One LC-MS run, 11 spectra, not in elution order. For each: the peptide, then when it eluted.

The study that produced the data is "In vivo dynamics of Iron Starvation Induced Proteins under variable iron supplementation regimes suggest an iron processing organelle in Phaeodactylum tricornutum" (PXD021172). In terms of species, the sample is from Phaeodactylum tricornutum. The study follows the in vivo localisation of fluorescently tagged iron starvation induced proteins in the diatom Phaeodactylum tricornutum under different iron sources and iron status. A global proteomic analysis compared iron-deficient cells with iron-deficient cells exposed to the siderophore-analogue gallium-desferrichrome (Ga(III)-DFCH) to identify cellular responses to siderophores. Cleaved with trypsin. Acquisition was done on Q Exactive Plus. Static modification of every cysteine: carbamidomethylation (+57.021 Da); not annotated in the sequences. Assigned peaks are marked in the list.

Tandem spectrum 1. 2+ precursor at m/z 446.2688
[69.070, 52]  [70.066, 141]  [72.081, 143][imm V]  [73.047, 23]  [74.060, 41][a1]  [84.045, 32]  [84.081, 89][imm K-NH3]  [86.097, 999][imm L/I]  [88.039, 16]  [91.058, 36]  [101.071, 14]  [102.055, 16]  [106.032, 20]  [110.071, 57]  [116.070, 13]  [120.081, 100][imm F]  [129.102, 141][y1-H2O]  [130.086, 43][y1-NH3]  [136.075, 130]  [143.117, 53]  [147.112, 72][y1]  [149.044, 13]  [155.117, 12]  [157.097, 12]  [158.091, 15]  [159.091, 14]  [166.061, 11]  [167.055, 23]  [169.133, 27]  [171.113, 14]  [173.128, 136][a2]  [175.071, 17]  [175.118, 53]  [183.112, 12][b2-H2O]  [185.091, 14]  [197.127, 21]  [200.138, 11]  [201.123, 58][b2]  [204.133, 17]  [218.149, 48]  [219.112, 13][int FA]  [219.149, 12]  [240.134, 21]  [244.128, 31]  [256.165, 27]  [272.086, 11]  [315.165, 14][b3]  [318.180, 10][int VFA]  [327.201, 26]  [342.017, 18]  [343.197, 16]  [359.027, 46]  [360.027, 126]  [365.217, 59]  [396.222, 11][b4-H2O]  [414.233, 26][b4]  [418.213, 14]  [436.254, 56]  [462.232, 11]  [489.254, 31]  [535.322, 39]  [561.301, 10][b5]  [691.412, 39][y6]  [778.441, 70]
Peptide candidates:
- TVNVFAIK, 90%
Elution time: 35.4 minutes

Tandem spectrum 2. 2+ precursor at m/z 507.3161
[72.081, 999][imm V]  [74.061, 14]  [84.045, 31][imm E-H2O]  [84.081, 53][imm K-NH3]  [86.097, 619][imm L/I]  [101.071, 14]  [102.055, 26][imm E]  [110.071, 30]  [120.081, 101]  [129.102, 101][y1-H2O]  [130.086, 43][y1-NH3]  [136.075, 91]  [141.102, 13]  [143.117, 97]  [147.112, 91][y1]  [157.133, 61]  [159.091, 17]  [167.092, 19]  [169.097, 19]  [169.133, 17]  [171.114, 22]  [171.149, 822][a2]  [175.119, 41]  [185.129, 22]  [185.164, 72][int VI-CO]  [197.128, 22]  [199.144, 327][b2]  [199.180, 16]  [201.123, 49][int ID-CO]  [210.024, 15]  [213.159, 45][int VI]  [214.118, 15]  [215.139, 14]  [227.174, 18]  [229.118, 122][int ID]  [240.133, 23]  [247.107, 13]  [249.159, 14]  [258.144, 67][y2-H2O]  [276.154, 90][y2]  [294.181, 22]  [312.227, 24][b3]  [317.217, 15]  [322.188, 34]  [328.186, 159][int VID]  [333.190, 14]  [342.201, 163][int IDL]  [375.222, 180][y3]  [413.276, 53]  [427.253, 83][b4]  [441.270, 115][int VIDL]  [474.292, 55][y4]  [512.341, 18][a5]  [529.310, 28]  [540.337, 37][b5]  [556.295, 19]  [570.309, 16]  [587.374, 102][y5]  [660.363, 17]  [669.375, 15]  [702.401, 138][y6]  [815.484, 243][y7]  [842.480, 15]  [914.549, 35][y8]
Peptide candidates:
- VVIDLVVEK, 99%
Elution time: 48.0 minutes

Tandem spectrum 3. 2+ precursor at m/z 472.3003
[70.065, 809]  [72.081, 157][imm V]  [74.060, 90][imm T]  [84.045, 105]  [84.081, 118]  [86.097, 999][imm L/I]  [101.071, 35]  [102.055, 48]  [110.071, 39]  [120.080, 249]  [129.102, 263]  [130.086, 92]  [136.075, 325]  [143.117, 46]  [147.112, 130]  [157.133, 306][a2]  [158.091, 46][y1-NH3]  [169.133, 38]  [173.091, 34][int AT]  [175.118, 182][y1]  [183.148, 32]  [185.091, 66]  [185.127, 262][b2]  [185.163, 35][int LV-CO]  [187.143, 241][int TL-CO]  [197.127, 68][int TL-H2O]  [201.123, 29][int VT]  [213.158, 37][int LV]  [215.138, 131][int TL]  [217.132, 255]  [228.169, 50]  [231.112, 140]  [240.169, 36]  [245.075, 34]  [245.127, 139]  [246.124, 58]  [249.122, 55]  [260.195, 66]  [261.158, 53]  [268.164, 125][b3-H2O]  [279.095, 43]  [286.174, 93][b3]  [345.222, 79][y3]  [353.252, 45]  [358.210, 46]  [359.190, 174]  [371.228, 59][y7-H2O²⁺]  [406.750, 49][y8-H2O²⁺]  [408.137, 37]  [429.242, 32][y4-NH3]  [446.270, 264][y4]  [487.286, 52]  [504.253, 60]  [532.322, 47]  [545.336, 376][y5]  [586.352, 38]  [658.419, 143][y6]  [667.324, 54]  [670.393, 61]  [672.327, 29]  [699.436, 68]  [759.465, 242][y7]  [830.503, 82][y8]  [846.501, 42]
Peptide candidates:
- LATLVTGIR, 99%
Elution time: 39.6 minutes

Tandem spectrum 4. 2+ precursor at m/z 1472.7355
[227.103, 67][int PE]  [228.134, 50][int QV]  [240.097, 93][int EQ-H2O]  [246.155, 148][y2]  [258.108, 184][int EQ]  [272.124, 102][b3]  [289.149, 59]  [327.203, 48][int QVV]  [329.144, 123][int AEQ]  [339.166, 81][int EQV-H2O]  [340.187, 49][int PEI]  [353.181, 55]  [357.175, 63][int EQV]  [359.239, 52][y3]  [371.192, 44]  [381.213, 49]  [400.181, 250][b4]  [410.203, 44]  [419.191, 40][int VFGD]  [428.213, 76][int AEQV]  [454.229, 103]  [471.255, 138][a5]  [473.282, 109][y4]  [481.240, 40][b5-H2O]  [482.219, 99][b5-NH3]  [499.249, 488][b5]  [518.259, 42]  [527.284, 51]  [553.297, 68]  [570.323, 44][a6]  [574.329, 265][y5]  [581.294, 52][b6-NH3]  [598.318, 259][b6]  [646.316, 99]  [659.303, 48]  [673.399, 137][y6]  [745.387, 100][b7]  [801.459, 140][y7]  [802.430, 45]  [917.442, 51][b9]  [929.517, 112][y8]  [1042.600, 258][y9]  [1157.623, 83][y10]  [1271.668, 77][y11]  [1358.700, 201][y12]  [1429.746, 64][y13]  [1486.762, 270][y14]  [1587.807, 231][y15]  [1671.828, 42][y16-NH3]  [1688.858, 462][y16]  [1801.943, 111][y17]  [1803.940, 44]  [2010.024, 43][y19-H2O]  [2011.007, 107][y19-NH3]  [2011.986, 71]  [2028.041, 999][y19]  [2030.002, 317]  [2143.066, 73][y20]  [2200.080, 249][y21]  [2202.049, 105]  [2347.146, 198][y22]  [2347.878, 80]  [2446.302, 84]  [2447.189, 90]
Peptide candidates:
- AAEQVVFGDPEITTGASNDLQQVTNIAR, 99%
Elution time: 68.1 minutes

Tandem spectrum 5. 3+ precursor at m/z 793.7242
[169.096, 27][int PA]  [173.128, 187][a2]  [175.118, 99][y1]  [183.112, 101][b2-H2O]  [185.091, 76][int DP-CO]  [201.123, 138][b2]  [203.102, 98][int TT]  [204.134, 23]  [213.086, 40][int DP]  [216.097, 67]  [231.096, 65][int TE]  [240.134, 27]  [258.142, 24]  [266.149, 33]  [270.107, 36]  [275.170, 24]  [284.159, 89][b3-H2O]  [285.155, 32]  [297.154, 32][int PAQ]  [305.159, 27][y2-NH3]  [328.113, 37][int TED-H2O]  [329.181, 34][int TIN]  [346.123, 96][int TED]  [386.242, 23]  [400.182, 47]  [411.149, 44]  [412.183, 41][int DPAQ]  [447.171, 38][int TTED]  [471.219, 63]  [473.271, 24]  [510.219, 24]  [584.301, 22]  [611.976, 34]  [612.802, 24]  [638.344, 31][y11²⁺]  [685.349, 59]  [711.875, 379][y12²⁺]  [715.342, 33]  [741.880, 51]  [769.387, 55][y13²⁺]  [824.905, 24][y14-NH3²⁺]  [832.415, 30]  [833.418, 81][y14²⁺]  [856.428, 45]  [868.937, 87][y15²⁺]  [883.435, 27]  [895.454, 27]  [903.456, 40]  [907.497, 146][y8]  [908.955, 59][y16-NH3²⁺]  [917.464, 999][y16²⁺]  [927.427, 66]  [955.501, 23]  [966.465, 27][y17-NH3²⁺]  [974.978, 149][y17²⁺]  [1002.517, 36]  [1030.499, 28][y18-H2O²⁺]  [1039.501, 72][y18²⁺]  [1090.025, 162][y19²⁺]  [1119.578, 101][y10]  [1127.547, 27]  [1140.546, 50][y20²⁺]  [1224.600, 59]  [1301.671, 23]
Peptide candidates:
- VTTEDPAQDFRPDTGTINVFR, 99%
Elution time: 54.2 minutes

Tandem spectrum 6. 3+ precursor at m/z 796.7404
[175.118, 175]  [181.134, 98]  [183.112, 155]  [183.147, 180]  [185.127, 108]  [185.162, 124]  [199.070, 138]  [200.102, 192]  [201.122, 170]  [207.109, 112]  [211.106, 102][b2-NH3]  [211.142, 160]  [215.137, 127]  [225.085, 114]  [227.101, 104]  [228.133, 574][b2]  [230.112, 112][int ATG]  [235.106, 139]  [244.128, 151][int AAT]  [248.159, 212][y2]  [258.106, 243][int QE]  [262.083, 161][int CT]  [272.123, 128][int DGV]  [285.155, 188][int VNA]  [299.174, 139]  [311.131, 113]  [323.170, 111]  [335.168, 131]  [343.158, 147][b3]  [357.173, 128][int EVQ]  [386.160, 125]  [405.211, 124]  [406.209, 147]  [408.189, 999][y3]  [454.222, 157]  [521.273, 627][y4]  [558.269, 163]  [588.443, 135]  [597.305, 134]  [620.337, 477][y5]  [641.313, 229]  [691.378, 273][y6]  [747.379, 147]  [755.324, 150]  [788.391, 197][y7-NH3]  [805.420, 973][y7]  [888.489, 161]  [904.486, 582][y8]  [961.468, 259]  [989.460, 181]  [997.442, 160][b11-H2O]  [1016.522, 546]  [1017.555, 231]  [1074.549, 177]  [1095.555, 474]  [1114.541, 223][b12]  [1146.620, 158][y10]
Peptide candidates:
- LNDGVAATGSEVQELVNAVICTK, 99%
Elution time: 82.8 minutes

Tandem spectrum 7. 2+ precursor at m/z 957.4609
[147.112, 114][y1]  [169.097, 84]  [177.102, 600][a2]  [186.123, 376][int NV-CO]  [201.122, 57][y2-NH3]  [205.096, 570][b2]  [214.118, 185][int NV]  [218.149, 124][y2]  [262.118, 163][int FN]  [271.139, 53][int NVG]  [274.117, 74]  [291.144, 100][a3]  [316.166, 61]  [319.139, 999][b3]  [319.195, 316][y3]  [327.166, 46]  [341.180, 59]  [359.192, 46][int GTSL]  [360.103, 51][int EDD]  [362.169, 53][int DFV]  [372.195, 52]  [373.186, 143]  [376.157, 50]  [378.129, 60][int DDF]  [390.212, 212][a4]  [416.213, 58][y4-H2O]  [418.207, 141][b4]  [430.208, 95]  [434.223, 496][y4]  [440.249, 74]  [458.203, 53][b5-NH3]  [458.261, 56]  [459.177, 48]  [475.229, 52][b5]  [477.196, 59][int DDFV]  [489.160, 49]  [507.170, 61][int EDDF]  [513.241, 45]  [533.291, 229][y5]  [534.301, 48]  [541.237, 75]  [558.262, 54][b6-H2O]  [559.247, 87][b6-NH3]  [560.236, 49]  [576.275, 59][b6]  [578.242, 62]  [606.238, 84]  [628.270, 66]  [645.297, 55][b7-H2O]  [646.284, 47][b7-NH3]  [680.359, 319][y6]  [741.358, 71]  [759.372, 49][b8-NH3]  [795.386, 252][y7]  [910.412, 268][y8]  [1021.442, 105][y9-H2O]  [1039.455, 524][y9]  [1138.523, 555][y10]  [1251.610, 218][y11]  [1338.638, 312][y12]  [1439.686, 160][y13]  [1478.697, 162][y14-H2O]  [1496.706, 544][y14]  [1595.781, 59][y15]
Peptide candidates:
- GFNVGTSLVEDDFVDTAK, 99%
Elution time: 63.8 minutes

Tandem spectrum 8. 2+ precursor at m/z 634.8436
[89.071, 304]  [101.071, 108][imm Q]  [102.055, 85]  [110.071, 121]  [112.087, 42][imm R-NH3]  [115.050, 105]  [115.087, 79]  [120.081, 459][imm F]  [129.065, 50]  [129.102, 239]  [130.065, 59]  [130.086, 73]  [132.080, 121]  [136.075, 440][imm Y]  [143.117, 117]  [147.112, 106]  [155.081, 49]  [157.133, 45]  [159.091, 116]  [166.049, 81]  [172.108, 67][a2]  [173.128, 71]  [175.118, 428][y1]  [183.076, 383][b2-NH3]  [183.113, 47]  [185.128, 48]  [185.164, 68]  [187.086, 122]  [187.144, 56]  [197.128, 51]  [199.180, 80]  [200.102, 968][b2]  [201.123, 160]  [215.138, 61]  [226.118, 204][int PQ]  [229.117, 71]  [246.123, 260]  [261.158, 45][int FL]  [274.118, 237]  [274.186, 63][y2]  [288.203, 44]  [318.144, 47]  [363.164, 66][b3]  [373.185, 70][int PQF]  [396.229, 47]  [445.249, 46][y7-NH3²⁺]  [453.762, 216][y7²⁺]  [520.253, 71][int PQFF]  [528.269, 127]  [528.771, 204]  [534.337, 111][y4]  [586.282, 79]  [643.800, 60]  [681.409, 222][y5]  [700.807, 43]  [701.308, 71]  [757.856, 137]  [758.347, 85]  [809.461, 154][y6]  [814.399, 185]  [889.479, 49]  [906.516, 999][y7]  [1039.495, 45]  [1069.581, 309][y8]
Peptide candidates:
- AQYPQFFLVR, 99%
Elution time: 59.8 minutes

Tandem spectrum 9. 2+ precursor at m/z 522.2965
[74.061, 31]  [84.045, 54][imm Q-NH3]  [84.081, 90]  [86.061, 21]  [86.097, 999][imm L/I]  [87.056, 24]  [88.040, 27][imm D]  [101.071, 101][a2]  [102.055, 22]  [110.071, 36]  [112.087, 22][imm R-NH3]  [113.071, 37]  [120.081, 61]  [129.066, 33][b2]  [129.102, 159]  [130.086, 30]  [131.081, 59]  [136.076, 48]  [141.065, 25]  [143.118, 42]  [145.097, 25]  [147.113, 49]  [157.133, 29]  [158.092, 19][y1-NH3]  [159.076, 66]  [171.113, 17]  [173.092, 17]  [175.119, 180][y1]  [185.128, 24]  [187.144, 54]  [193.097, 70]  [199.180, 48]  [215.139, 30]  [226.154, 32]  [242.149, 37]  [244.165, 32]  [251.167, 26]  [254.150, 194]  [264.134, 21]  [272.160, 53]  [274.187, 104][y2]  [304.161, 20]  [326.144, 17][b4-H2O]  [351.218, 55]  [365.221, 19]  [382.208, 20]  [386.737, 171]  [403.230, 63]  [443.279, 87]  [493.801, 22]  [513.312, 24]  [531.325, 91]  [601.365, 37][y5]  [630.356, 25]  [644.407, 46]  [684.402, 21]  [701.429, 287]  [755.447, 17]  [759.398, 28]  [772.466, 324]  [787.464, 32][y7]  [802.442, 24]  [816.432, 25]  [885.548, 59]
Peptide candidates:
- GAQSVVIDVR, 99%
Elution time: 31.8 minutes

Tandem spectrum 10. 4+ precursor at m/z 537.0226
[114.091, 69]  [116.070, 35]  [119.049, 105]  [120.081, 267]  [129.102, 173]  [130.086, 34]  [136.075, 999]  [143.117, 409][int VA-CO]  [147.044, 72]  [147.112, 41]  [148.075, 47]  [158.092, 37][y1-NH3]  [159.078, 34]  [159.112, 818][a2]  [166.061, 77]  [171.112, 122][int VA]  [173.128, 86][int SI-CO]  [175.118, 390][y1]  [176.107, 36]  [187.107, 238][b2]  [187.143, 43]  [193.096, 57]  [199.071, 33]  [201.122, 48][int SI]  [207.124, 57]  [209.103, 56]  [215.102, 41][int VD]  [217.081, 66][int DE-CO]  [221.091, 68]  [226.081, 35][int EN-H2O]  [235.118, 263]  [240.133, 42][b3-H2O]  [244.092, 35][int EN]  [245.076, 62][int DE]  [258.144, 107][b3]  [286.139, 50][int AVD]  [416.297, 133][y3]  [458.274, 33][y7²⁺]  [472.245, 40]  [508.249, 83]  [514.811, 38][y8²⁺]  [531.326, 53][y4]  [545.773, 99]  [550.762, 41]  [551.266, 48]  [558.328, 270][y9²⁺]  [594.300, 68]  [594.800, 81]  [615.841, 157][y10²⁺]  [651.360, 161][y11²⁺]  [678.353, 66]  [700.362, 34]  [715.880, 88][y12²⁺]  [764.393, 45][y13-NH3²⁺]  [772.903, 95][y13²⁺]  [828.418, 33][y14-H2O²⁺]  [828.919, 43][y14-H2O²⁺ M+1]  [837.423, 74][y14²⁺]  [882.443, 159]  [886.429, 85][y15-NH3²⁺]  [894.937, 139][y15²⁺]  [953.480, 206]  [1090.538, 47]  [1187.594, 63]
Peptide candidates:
- SVAVDENEADSIIRDDLKR, 99%
Elution time: 45.0 minutes

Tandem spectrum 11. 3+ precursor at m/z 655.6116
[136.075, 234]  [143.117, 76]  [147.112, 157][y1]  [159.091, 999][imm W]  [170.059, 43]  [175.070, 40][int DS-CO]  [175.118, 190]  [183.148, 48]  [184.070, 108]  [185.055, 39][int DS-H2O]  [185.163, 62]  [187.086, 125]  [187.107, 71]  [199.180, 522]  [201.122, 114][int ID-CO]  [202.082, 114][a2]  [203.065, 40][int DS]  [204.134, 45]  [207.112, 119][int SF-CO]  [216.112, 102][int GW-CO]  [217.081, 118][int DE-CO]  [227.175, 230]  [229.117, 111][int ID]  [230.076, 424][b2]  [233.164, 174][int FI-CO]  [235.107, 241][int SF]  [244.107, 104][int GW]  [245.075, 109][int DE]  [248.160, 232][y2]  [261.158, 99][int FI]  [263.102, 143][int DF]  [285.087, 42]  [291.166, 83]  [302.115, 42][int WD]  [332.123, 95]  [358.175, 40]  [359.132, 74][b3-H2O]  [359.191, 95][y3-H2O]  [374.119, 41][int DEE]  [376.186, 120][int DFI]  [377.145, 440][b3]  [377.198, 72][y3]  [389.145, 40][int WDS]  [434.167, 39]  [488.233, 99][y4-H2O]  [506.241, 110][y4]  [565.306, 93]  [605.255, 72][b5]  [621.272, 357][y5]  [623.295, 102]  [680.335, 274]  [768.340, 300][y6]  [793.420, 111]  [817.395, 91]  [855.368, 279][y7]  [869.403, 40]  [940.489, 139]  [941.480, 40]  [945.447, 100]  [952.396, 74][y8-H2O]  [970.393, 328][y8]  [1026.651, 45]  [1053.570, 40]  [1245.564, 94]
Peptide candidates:
- NDFIDFGWDSFDEETK, 99%
Likely co-fragmented peptide: IIIDTYGGWGAHGGGAFSGK (3+), giving y2 204.134, b2 227.175, y3 291.166, y8 680.335, y9 817.395, y11 945.447, y14 1245.564
Elution time: 79.4 minutes